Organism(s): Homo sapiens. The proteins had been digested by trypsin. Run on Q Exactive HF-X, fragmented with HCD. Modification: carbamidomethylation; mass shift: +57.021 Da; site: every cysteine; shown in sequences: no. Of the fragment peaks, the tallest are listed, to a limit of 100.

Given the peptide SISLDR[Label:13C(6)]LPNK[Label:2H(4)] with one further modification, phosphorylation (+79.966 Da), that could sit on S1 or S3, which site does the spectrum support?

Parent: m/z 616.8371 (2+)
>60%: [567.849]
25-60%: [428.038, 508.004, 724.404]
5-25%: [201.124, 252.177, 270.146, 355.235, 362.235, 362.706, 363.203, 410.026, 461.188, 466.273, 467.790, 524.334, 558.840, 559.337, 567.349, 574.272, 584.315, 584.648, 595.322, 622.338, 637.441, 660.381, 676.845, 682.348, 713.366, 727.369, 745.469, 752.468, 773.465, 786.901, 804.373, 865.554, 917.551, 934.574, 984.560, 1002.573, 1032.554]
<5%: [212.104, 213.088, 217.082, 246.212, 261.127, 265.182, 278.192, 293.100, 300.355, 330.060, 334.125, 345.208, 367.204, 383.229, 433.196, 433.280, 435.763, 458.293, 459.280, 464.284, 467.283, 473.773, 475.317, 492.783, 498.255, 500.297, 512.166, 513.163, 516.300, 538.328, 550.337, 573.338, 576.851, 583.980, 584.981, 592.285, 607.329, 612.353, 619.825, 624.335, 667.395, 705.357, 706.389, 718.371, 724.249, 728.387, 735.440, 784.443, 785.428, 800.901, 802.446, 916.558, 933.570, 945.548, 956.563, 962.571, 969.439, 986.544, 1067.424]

It sits on S3: SIS[Phospho]LDR[Label:13C(6)]LPNK[Label:2H(4)]. Judged by b2 at 201.124 and y8 at 1032.554, the fit is to S3 and not to S1.

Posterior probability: 0.99
Peak labels:
b2	201.124
y2	265.182
b3-H3PO4	270.146
y3-NH3	345.208
y3	362.235
b4-H3PO4	383.229
y7^2	433.280
b8-H3PO4^2	435.763
y4-NH3	458.293
y8-H3PO4^2	467.790
y4	475.317
b9-H3PO4^2	492.783
b5-H3PO4	498.255
y9-H3PO4^2	524.334
prec-H3PO4^2	567.849
y5	637.441
b6-H3PO4	660.381
y6-NH3	735.440
y6	752.468
b7-H3PO4	773.465
y7	865.554
y8-H3PO4	934.574
b9-H3PO4	984.560
y8	1032.554